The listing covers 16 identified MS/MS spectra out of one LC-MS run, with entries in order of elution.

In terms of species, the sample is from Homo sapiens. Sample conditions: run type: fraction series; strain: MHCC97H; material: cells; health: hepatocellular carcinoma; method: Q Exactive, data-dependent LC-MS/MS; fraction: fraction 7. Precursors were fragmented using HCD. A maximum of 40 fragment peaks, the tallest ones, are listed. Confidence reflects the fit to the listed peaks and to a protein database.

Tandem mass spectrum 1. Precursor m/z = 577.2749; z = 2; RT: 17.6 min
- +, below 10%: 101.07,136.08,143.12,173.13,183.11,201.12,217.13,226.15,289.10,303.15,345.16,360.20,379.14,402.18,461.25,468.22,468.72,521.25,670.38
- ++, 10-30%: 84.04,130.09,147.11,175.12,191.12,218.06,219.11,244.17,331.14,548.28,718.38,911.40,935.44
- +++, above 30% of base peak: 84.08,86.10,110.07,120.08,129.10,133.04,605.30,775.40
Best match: FAC[+57.0215]GIGSTANR, 99%
Elemental formula: C47H76N16O16S | Theoretical neutral mass: 1152.5346 Da | Residues whose order the peaks leave open: F1-A2, A9-N10
Peak assignments: imm(L/I) (86.10); imm(F) (120.08); imm(C(cam)) (133.04); y1 (175.12); a2 (191.12); internal C[+57.0215]G (218.06); b2 (219.11); internal AC[+57.0215]G (289.10); internal C[+57.0215]GI (331.14); y3 (360.20); b3 (379.14); internal AC[+57.0215]GI (402.18); y4 (461.25); y9^2 (468.22); y9^2 13C (468.72); y5 (548.28); y6 (605.30); y7 (718.38); y8 (775.40); y9 (935.44)

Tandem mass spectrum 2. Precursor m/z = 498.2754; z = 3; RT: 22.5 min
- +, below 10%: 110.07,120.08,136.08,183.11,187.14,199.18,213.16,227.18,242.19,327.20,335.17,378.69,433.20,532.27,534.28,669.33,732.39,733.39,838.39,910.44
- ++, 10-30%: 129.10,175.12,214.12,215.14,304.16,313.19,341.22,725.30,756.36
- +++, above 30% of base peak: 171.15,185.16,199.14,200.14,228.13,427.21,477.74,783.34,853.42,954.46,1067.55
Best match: VVNIITPSHVEER, 99%
Elemental formula: C65H109N19O21 | Theoretical neutral mass: 1491.8045 Da | Residues whose order the peaks leave open: none
Peak assignments: imm(H) (110.07); a2 (171.15); y1 (175.12); internal IT-28 (187.14); b2 (199.14); internal II-28 (199.18); internal NI-28 (200.14); internal VN (214.12); internal IT (215.14); internal II (227.18); internal NI (228.13); y2 (304.16); b3 (313.19); internal VNI (327.20); y5^2 (335.17); internal NII (341.22); y6^2 (378.69); y7^2 (427.21); y3 (433.20); y8^2 (477.74); y4 (532.27); y9^2 (534.28); y5 (669.33); y6 (756.36); y7 (853.42); y8 (954.46); y9 (1067.55)

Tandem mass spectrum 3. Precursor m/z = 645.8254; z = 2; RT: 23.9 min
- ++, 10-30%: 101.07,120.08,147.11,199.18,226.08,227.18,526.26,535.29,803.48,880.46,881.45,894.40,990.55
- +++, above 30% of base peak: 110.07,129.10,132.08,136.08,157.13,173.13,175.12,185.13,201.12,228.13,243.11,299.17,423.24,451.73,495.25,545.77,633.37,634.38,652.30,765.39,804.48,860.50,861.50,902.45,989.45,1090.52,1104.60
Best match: SLTSHLNDTFR, 99%
Elemental formula: C55H87N17O19 | Theoretical neutral mass: 1289.6364 Da | Residues whose order the peaks leave open: S1-L2, N7-D8, T9-F10
Peak assignments: imm(H) (110.07); imm(F) (120.08); a2 (173.13); y1 (175.12); b2 (201.12); internal LN (228.13); y3 (423.24); y7^2 (451.73); y8^2 (495.25); b5 (526.26); y9^2 (545.77); y5 (652.30); y6 (765.39); y7 (902.45); y9 (1090.52)

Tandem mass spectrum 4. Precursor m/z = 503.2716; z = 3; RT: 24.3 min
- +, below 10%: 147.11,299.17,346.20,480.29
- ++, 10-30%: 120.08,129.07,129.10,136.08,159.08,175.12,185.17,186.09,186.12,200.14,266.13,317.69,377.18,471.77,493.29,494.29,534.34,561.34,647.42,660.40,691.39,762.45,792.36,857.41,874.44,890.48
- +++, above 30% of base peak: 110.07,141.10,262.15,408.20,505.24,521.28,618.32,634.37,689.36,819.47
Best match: HQAALLGQALQDSR, 99%
Elemental formula: C63H106N22O21 | Theoretical neutral mass: 1506.7903 Da | Residues whose order the peaks leave open: H1-Q2
Peak assignments: imm(H) (110.07); y1 (175.12); internal GQ (186.09); y2 (262.15); b2 (266.13); internal LGQ (299.17); b6^2 (317.69); b7^2 (346.20); y3 (377.18); b4 (408.20); b10-18^2 (493.29); y4 (505.24); b5 (521.28); y5 (618.32); b6 (634.37); y6 (689.36); b7 (691.39); y8-17 (857.41); y8 (874.44); b9 (890.48)

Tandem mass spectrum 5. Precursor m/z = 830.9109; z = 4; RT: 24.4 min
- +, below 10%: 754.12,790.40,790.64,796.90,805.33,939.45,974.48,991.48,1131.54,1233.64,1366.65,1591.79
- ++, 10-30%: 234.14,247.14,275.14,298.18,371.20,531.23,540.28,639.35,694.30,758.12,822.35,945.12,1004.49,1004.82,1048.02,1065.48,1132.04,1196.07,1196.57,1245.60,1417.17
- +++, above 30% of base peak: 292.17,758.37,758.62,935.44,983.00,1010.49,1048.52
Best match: YKPVTNQVEC[+57.0215]HPYLTQEKLIQYC[+57.0215]HSKG, 90%
Elemental formula: C147H226N40O44S2 | Theoretical neutral mass: 3319.6118 Da | Residues whose order the peaks leave open: Y1-K2, P3-V4, N6-Q7, C10-H11, P12-L14, T15-E17, K18-G27
Peak assignments: b2-17 (275.14); b2 (292.17); internal PVT (298.18); b3-18 (371.20); internal PVTNQ (540.28); internal PVTNQV (639.35); y25^4 (758.12); y25^4 13C (758.37); y25^4 13C2 (758.62); y23^3 (945.12); y16-17^2 (974.48); y16^2 (983.00); y25^3 (1010.49); y18^2 (1131.54); y18^2 13C (1132.04); y19^2 (1196.07); y19^2 13C (1196.57); y10 (1233.64); y20^2 (1245.60); y22^2 (1366.65); y23^2 (1417.17); y13 (1591.79)

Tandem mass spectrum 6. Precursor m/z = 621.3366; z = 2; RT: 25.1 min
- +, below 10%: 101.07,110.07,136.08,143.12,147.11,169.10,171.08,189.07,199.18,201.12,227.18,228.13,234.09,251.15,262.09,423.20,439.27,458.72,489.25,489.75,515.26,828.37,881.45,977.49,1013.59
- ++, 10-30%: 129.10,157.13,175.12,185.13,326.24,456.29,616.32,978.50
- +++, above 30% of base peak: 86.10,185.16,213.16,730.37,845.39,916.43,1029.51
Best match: VILAN[+0.9840]NC[+57.0215]PALR, 99%
Elemental formula: C53H92N16O16S | Theoretical neutral mass: 1240.6598 Da | Residues whose order the peaks leave open: V1-I2, P8-L10
Peak assignments: imm(L/I) (86.10); internal LA-28 (157.13); internal PA (169.10); y1 (175.12); internal LA (185.13); a2 (185.16); internal IL-28 (199.18); b2 (213.16); internal IL (227.18); b3 (326.24); y7^2 (423.20); y4-17 (439.27); y4 (456.29); y8^2 (458.72); y9^2 (515.26); y5 (616.32); y6 (730.37); y7-17 (828.37); y7 (845.39); y8 (916.43); y9 (1029.51)

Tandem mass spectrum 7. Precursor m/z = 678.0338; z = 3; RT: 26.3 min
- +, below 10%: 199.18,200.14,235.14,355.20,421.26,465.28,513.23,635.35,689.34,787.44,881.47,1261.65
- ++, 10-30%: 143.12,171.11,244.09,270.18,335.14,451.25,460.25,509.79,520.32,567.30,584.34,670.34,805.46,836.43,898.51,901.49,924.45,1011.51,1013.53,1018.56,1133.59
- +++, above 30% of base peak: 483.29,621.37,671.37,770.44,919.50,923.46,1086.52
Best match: LGLHVTPSNVDQVSTPPAAK picked at isotope +1, 90%
Elemental formula: C89H147N25O29 | Theoretical neutral mass: 2030.0797 Da | Residues whose order the peaks leave open: L1-G2, L3-H4, P7-S8, P16-K20
Peak assignments: a2 (143.12); b2 (171.11); y2-18 (200.14); internal DQ (244.09); b4 (421.26); b9-18^2 (451.25); b9^2 (460.25); y5 (483.29); b10^2 (509.79); internal PSNVD (513.23); b5 (520.32); b11^2 (567.30); y6 (584.34); b6 (621.37); y7 (671.37); y8 (770.44); b8-18 (787.44); b8 (805.46); y9-17 (881.47); b9-18 (901.49); b9 (919.50); y10 (1013.53); b10 (1018.56); b11 (1133.59); b12 (1261.65)

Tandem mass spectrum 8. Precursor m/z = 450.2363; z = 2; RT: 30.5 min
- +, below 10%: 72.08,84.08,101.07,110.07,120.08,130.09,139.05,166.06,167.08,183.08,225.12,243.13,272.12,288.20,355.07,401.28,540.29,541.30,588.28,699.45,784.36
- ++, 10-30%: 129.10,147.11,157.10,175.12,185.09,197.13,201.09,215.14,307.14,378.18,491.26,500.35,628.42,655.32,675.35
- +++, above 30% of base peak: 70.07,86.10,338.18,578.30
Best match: [-17.0265]-QLPSLAC[+57.0215]K, 99%
Elemental formula: C39H66N10O12S | Theoretical neutral mass: 898.4582 Da | Residues whose order the peaks leave open: Q1-L2
Peak assignments: imm(P) (70.07); imm(K-17) (84.08); imm(L/I) (86.10); imm(Q) (101.07); y1-18 (129.10); y1-17 (130.09); y1 (147.11); internal PS-28 (157.10); internal PS-18 (167.08); internal PS (185.09); a2 (197.13); b2 (225.12); y2 (307.14); y6^2 (338.18); y3 (378.18); y4 (491.26); y5 (578.30); y6 (675.35)

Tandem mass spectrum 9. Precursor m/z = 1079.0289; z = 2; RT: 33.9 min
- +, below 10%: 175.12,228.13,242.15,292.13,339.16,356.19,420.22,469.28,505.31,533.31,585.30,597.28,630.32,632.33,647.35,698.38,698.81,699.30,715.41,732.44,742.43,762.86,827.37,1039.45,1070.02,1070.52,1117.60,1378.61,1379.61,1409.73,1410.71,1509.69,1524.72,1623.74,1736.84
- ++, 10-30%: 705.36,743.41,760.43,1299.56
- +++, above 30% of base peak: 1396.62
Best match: KYQLNLPPYPDTEC[+57.0215]VYR picked at isotope +1, 90%
Elemental formula: C98H146N24O29S | Theoretical neutral mass: 2155.0408 Da | Residues whose order the peaks leave open: K1-Q3, P8-Y9, P10-D11, T12-E13, C14-Y16
Peak assignments: y1 (175.12); internal LN (228.13); internal QL (242.15); internal YQ (292.13); internal QLN (356.19); b3 (420.22); internal QLNL (469.28); a4 (505.31); b4 (533.31); y4 (597.28); b5-17 (630.32); b5 (647.35); y11^2 (698.81); a6 (732.44); b6-18 (742.43); b6-17 (743.41); b6 (760.43); y6 (827.37); y8 (1039.45); precursor-17^2 (1070.02); precursor-17^2 13C (1070.52); b9 (1117.60); y10 (1299.56); y11-18 (1378.61); y11-17 (1379.61); y11 (1396.62); y12 (1509.69); y13 (1623.74); y14 (1736.84)

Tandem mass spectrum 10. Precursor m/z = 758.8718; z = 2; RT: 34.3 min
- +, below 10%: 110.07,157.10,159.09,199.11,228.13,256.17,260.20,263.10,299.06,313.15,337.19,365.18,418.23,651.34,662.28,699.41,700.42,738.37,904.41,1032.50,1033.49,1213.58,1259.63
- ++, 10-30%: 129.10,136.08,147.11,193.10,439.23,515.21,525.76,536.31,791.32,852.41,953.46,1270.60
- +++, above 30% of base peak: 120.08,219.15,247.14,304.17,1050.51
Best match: FVGYPTNSDFELK, 99%
Elemental formula: C71H101N15O22 | Theoretical neutral mass: 1515.7246 Da | Residues whose order the peaks leave open: F1-V2, F10-E11
Peak assignments: imm(F) (120.08); y1-18 (129.10); imm(Y) (136.08); y1 (147.11); internal VG (157.10); internal PT (199.11); a2 (219.15); b2 (247.14); y2 (260.20); internal DF (263.10); b3 (304.17); internal PTN (313.15); internal PTNSD (515.21); y9^2 (525.76); y4 (536.31); y5 (651.34); internal PTNSDF (662.28); y6 (738.37); y7 (852.41); y8 (953.46); y9-18 (1032.50); y9-17 (1033.49); y9 (1050.51); y10 (1213.58); y11 (1270.60)

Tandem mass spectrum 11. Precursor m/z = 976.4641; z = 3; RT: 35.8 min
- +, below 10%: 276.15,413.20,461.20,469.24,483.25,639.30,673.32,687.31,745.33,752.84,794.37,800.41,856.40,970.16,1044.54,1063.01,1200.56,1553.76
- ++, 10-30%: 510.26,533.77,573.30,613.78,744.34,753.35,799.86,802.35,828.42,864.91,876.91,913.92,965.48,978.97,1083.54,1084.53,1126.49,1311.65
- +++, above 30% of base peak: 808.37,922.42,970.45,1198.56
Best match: STDRLPSAHTC[+57.0215]FNQLDLPAYESFEK picked at isotope +1, 90%
Elemental formula: C128H192N34O43S | Theoretical neutral mass: 2925.3603 Da | Residues whose order the peaks leave open: S1-L5, P6-A8, P18-A19, S22-F23, E24-K25
Peak assignments: y2 (276.15); internal PAYE (461.20); b9^2 (483.25); y4 (510.26); b10^2 (533.77); b5 (573.30); b11^2 (613.78); y5 (639.30); b12^2 (687.31); b13^2 (744.34); b14-17^2 (799.86); y6 (802.35); b14^2 (808.37); b8 (828.42); b15-17^2 (856.40); b15^2 (864.91); b16-17^2 (913.92); b16^2 (922.42); b9 (965.48); y8 (970.45); b17^2 (978.97); b19^2 (1063.01); y9 (1083.54); y10 (1198.56); b21-17^2 (1200.56); y11 (1311.65); y13 (1553.76)

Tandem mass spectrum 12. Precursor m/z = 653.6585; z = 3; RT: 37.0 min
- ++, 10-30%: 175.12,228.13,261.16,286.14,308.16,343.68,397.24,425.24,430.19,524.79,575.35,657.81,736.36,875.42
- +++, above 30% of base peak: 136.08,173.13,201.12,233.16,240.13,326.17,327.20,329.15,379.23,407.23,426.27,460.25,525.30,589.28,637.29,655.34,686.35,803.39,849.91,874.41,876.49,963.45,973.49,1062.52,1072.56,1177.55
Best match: FLGIDVHDVGGYPEGVER, 99%
Elemental formula: C88H131N23O28 | Theoretical neutral mass: 1957.9534 Da | Residues whose order the peaks leave open: F1-L2, G3-V6, G10-Y12, G15-E17
Peak assignments: imm(Y) (136.08); y1 (175.12); a2 (233.16); b2 (261.16); internal GID (286.14); internal DVGG (329.15); y6^2 (343.68); y4 (460.25); y5 (589.28); y12^2 (657.81); y6 (686.35); y16^2 (849.91); y9 (963.45); y10 (1062.52); y11 (1177.55)

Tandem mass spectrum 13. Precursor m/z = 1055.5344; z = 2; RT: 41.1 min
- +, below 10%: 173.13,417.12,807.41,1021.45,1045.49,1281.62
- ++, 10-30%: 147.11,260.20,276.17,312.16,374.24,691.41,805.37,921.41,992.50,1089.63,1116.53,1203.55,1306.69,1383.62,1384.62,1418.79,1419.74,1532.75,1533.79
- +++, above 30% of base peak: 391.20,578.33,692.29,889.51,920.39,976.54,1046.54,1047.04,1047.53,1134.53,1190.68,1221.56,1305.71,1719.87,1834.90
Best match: KFN[+0.9840]GEDIDTISPTLGFNIK, 99%
Elemental formula: C95H148N22O32 | Theoretical neutral mass: 2109.0630 Da | Residues whose order the peaks leave open: K1-F2, G4-E5, P12-T13, G15-F16
Peak assignments: y1 (147.11); y2 (260.20); b2 (276.17); y3 (374.24); b3 (391.20); internal N[+0.9840]GED (417.12); y5 (578.33); y6 (691.41); b6 (692.29); b7 (805.37); y8 (889.51); b8 (920.39); y9 (976.54); b9 (1021.45); precursor-18^2 (1046.54); precursor-17^2 (1047.04); y10 (1089.63); b10-18 (1116.53); b10 (1134.53); y11 (1190.68); b11-18 (1203.55); b11 (1221.56); y12 (1305.71); y13 (1418.79); b14 (1532.75); y14 (1533.79); y16 (1719.87); y17 (1834.90)

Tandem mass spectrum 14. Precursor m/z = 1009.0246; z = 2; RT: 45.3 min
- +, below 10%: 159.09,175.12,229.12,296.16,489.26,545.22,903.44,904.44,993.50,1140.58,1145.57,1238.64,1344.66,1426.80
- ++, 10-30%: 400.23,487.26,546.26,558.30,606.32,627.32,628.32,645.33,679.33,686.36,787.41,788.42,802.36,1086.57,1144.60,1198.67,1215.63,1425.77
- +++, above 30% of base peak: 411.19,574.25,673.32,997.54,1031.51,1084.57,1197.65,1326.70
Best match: QALDYVELSPLTQASPQR picked at isotope +1, 90%
Elemental formula: C88H142N24O30 | Theoretical neutral mass: 2015.0324 Da | Residues whose order the peaks leave open: Q1-Y5, E7-L8, P10-L11, P16-Q17
Peak assignments: y1 (175.12); internal LD (229.12); b3-17 (296.16); y3 (400.23); b4-17 (411.19); y4 (487.26); y5 (558.30); b5-17 (574.25); b6-17 (673.32); y6 (686.36); y7 (787.41); b7-17 (802.36); y9 (997.54); y10 (1084.57); y12 (1326.70); y13 (1425.77)

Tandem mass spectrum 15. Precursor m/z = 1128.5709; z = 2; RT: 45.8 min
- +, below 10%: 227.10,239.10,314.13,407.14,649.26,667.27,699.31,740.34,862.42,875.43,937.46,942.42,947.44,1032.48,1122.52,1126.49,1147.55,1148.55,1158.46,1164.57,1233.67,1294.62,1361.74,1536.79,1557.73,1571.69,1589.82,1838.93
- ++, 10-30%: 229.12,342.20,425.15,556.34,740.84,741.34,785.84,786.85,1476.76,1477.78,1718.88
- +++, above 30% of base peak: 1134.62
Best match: C[+57.0215]TYIEIDQVPETYAVVLSR, 90%
Elemental formula: C100H158N24O33S | Theoretical neutral mass: 2255.1144 Da | Residues whose order the peaks leave open: C1-Y3, P10-R19
Peak assignments: internal PE (227.10); internal ID (229.12); b3-18 (407.14); b3 (425.15); y5-17 (556.34); b5-18 (649.26); b5 (667.27); b9 (1122.52); y10 (1134.62); y11 (1233.67); y12 (1361.74); y13 (1476.76); y14 (1589.82); y15 (1718.88)

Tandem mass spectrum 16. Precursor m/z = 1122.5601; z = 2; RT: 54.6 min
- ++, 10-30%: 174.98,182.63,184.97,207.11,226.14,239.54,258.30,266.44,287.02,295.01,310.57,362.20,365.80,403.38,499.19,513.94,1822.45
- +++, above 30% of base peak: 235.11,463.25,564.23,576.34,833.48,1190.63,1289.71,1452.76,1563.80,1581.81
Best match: YAVDDVQYVDEIASVLTSQK picked at isotope +1, 90%
Elemental formula: C99H155N23O36 | Theoretical neutral mass: 2242.1005 Da | Residues whose order the peaks leave open: Y1-A2, V3-D5, V6-Q7, D10-I12, A13-V15, S18-K20
Peak assignments: a2 (207.11); b2 (235.11); y3 (362.20); y4 (463.25); b5 (564.23); y5 (576.34); y8 (833.48); y11 (1190.63); y12 (1289.71); y13 (1452.76); y14-17 (1563.80)